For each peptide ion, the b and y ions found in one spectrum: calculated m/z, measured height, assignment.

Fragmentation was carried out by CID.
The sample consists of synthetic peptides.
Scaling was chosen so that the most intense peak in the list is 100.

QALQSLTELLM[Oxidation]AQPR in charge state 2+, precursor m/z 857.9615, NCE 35
-----
272.172; 65% y2
313.187; 9% b3
400.230; 48% y3
441.246; 7% b4
471.267; 60% y4
528.278; 5% b5
537.784; 3% y9++
594.326; 3% y10++
618.303; 100% y5
637.842; 3% y11++
641.362; 11% b6
701.872; 6% y12++
731.387; 79% y6
742.409; 8% b7
758.414; 12% y13++
793.932; 5% y14++
844.471; 45% y7
871.452; 5% b8
973.514; 46% y8
984.536; 18% b9
1074.561; 100% y9
1097.620; 23% b10
1187.645; 25% y10
1244.656; 30% b11
1274.677; 39% y11
1315.693; 30% b12
1402.736; 16% y12
1443.751; 81% b13
1515.820; 5% y13
1540.804; 1% b14
1586.857; 1% y14
-----

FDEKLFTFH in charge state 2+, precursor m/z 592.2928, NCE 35
-----
260.624; 47% b4++
263.103; 20% b2
276.134; 3% y4++
303.145; 19% y2
332.676; 16% y5++
392.145; 16% b3
396.724; 14% y6++
404.193; 30% y3
441.224; 5% b7++
461.245; 100% y7++
514.758; 8% b8++
518.759; 50% y8++
520.240; 19% b4
551.261; 81% y4
633.324; 28% b5
664.345; 84% y5
780.393; 31% b6
792.440; 39% y6
881.440; 23% b7
921.483; 23% y7
1028.509; 66% b8
1036.510; 5% y8
-----

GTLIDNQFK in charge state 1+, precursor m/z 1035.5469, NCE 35
-----
294.181; 4% y2
385.245; 4% b4
422.240; 12% y3
500.271; 4% b5
536.283; 100% y4
614.314; 5% b6
651.310; 62% y5
742.373; 26% b7
764.394; 40% y6
877.478; 30% y7
889.441; 20% b8
978.525; 3% y8
-----

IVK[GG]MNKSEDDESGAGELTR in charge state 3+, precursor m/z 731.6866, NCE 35
-----
213.160; 3% b2
276.167; 5% y2
352.190; 1% y7++
389.251; 13% y3
395.706; 2% y8++
414.742; 2% b6++
455.298; 15% b3
458.258; 3% b7++
460.228; 2% y9++
518.293; 11% y4
522.779; 7% b8++
575.315; 66% y5
580.292; 12% b9++
586.338; 8% b4
637.806; 24% b10++
639.776; 11% y12++
646.352; 27% y6
683.292; 8% y13++
700.381; 13% b5
702.327; 21% b11++
703.373; 100% y7
745.843; 20% b12++
747.339; 13% y14++
774.354; 14% b13++
790.405; 63% y8
804.361; 9% y15++
809.872; 47% b14++
828.476; 5% b6
838.383; 20% b15++
869.881; 25% y16++
902.905; 8% b16++
915.508; 4% b7
919.448; 19% y9
959.447; 27% b17++
990.950; 21% y17++
1009.970; 6% b18++
1034.475; 11% y10
1040.484; 3% y18++
1044.551; 4% b8
1149.502; 7% y11
1159.578; 3% b9
1274.604; 1% b10
1278.544; 3% y12
1365.576; 2% y13
1403.647; 2% b11
-----

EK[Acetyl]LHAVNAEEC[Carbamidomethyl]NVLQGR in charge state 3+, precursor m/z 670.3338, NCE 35
-----
232.140; 23% y2
286.679; 2% y5++
300.155; 2% b2
343.701; 8% y6++
360.199; 33% y3
360.706; 4% b6++
413.239; 2% b3
417.727; 1% b7++
423.716; 8% y7++
453.246; 5% b8++
473.283; 85% y4
488.237; 12% y8++
517.767; 8% b9++
550.298; 1% b4
552.759; 6% y9++
572.352; 13% y5
582.288; 23% b10++
588.277; 4% y10++
621.336; 4% b5
645.299; 7% y11++
662.304; 25% b11++
686.394; 18% y6
694.833; 2% y12++
719.325; 19% b12++
720.404; 7% b6
730.352; 2% y13++
768.859; 100% b13++
798.881; 4% y14++
825.401; 39% b14++
834.447; 9% b7
846.425; 24% y7
855.423; 5% y15++
889.431; 83% b15++
905.484; 6% b8
917.941; 7% b16++
940.476; 2% y16++
975.468; 14% y8
1034.526; 6% b9
1104.510; 3% y9
1163.569; 3% b10
1175.547; 1% y10
-----

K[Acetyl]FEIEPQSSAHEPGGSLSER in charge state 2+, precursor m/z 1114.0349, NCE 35
-----
318.181; 2% b2
447.224; 7% b3
504.278; 2% y4
560.308; 4% b4
591.310; 2% y5
648.331; 2% y6
689.350; 7% b5
705.353; 2% y7
769.863; 5% y15++
802.405; 100% y8
834.385; 2% y16++
890.927; 6% y17++
914.462; 3% b7
931.448; 23% y9
955.448; 7% y18++
1001.494; 3% b8
1026.979; 1% b19++
1028.982; 4% y19++
1068.507; 16% y10
1088.526; 2% b9
1139.544; 9% y11
1159.563; 3% b10
1226.576; 11% y12
1296.622; 16% b11
1313.608; 9% y13
1425.664; 69% b12
1441.667; 3% y14
1522.717; 1% b13
1538.719; 65% y15
1579.739; 2% b14
1636.760; 1% b15
1667.762; 11% y16
1723.792; 1% b16
1780.846; 3% y17
1836.876; 2% b17
-----

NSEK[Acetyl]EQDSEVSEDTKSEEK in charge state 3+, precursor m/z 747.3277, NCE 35
-----
276.155; 6% y2
310.666; 2% y5++
331.125; 7% b3
361.190; 2% y6++
379.669; 2% b6++
405.198; 2% y3
418.703; 2% y7++
483.225; 6% y8++
492.230; 4% y4
501.230; 7% b4
526.741; 11% y9++
545.220; 2% b9++
576.275; 9% y10++
620.325; 2% y5
630.273; 7% b5
638.270; 4% b11++
640.796; 9% y11++
684.312; 12% y12++
702.792; 6% b12++
721.373; 4% y6
758.332; 3% b6
760.305; 2% b13++
805.855; 33% y14++
810.829; 1% b14++
836.400; 4% y7
870.376; 89% y15++
873.358; 2% b7
918.393; 1% b16++
955.429; 100% y16++
960.391; 2% b8
965.442; 6% y8
982.914; 6% b17++
1019.950; 67% y17++
1047.435; 2% b18++
1052.474; 10% y9
1063.466; 3% y18++
1089.433; 4% b9
1151.543; 3% y10
1188.501; 2% b10
1519.603; 1% b13
-----

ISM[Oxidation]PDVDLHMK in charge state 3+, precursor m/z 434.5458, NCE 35
-----
147.113; 2% y1
201.123; 9% b2
264.652; 5% y4++
278.153; 2% y2
322.165; 1% y5++
348.159; 2% b3
371.699; 9% y6++
415.212; 6% y3
429.213; 24% y7++
445.212; 1% b4
477.739; 24% y8++
512.742; 7% b9++
528.296; 50% y4
551.257; 85% y9++
560.238; 3% b5
578.262; 2% b10++
594.773; 100% y10++
643.323; 4% y5
774.334; 1% b7
954.471; 5% y8
-----

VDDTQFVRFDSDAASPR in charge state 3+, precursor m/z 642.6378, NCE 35
-----
215.103; 6% b2
272.172; 4% y2
330.130; 5% b3
352.172; 4% y7++
359.204; 16% y3
409.686; 3% y8++
430.241; 32% y4
431.177; 14% b4
481.241; 10% b8++
483.220; 4% y9++
501.278; 25% y5
554.775; 12% b9++
559.236; 19% b5
561.270; 84% y10++
610.805; 27% y11++
612.288; 41% b10++
616.305; 26% y6
655.804; 5% b11++
684.339; 63% y12++
703.337; 31% y7
706.304; 12% b6
713.318; 24% b12++
748.368; 46% y13++
784.355; 27% b14++
798.892; 33% y14++
805.373; 17% b7
818.364; 12% y8
827.871; 9% b15++
856.405; 100% y15++
876.397; 3% b16++
913.919; 44% y16++
961.474; 4% b8
965.432; 7% y9
1108.542; 2% b9
1121.533; 3% y10
1223.569; 1% b10
-----

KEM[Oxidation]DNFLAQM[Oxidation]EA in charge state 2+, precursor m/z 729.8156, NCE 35
-----
366.133; 27% y3
405.180; 4% b3
447.705; 2% b7++
483.223; 5% b8++
494.192; 26% y4
520.207; 3% b4
547.253; 5% b9++
565.229; 36% y5
620.770; 10% b10++
634.250; 16% b5
678.313; 24% y6
685.292; 100% b11++
781.319; 18% b6
825.381; 5% y7
894.403; 60% b7
939.424; 1% y8
965.440; 29% b8
1054.451; 2% y9
1093.498; 43% b9
1201.486; 3% y10
1240.534; 22% b10
-----

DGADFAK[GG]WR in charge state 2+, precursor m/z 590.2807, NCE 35
-----
173.056; 4% b2
175.119; 6% y1
244.093; 13% b3
337.690; 1% y4++
359.120; 27% b4
361.198; 74% y2
411.224; 7% y5++
468.738; 21% y6++
503.225; 1% b8++
504.257; 14% y7++
506.188; 24% b5
532.767; 25% y8++
577.225; 23% b6
603.336; 79% y3
674.373; 100% y4
819.363; 32% b7
821.442; 54% y5
936.469; 34% y6
1005.442; 13% b8
-----

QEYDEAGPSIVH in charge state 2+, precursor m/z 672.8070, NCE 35
-----
255.145; 7% y2
258.108; 5% b2
368.229; 4% y3
405.211; 2% y8++
421.172; 5% b3
455.261; 3% y4
536.199; 5% b4
544.256; 8% y10++
552.314; 37% y5
608.778; 3% y11++
609.336; 100% y6
665.241; 78% b5
680.373; 27% y7
736.278; 9% b6
793.300; 6% b7
809.415; 14% y8
890.353; 1% b8
924.442; 12% y9
977.385; 4% b9
1087.505; 15% y10
1090.469; 3% b10
1189.537; 4% b11
-----

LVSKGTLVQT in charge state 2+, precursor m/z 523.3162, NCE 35
-----
213.160; 20% b2
248.124; 15% y2
300.192; 2% b3
347.193; 6% y3
399.758; 6% b8++
428.287; 5% b4
460.277; 3% y4
463.787; 100% b9++
466.774; 2% y9++
586.356; 9% b6
618.346; 3% y6
699.440; 16% b7
746.441; 2% y7
798.508; 57% b8
833.473; 62% y8
926.567; 11% b9
-----